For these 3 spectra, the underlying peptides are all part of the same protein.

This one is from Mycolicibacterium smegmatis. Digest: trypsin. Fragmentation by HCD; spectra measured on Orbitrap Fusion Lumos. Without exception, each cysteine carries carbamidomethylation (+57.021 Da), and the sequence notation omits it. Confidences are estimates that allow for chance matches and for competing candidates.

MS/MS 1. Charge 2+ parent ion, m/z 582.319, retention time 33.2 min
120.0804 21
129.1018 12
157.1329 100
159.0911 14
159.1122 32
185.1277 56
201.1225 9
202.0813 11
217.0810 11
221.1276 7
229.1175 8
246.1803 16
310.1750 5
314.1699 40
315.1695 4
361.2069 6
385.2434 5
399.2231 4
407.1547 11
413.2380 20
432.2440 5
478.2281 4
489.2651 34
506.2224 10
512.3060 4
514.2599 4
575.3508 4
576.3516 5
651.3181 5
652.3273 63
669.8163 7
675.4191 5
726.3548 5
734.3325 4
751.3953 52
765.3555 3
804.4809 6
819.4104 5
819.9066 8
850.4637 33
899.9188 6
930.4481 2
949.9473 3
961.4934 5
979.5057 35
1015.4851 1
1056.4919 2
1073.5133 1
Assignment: AIEVVYGADVK
Assignment confidence: 0.99
Interpreted peaks: y1-H2O = 129.10 | a2 = 157.13 | b2 = 185.13 | internal EV-CO = 201.12 | internal EV = 229.12 | y2 = 246.18 | b3 = 314.17 | y3 = 361.21 | a4 = 385.24 | internal YGAD = 407.15 | b4 = 413.24 | y4 = 432.24 | y5 = 489.27 | b5 = 512.31 | y6 = 652.33 | y7 = 751.40 | y8 = 850.46 | y9-H2O = 961.49 | y9 = 979.51

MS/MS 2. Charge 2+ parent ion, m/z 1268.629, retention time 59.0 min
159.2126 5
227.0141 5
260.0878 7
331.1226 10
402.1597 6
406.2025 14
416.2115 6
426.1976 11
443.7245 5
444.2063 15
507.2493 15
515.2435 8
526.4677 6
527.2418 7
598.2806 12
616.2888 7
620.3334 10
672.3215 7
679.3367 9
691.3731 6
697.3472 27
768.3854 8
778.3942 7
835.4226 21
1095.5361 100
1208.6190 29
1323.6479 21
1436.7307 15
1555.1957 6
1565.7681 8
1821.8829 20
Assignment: ASGDIATVANAELDLPYGSALTSSGR
Assignment confidence: 0.99
Interpreted peaks: internal SGD = 260.09 | b4 = 331.12 | y4 = 406.20 | a5 = 416.21 | b5-H2O = 426.20 | b5 = 444.21 | y5 = 507.25 | b6 = 515.24 | b7-H2O = 598.28 | b7 = 616.29 | y6 = 620.33 | y7 = 691.37 | b8-H2O = 697.35 | b9-H2O = 768.39 | y8 = 778.39 | y9 = 835.42 | y11 = 1095.54 | y12 = 1208.62 | y13 = 1323.65 | y14 = 1436.73 | y15 = 1565.77 | y18 = 1821.88

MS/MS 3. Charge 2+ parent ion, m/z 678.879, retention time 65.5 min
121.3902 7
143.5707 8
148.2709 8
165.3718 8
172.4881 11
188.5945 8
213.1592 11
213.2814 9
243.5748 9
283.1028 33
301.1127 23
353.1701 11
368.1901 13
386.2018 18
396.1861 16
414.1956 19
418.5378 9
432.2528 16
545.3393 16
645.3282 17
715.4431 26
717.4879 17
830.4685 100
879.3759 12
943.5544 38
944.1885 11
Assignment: EGNLIDGLISAVR
Assignment confidence: 0.99
Interpreted peaks: b3-H2O = 283.10 | b3 = 301.11 | a4 = 386.20 | b4-H2O = 396.19 | b4 = 414.20 | y4 = 432.25 | y5 = 545.34 | y7 = 715.44 | y8 = 830.47 | y9 = 943.55

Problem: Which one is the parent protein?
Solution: Uncharacterized protein MSMEG_4692/MSMEI_4575 (MSMEG_4692, A0R1B5).

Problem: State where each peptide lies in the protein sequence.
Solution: ASGDIATVANAELDLPYGSALTSSGR (2-27), AIEVVYGADVK (105-115), EGNLIDGLISAVR (136-148).

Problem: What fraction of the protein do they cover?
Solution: 32%, that is 50 of 157 residues.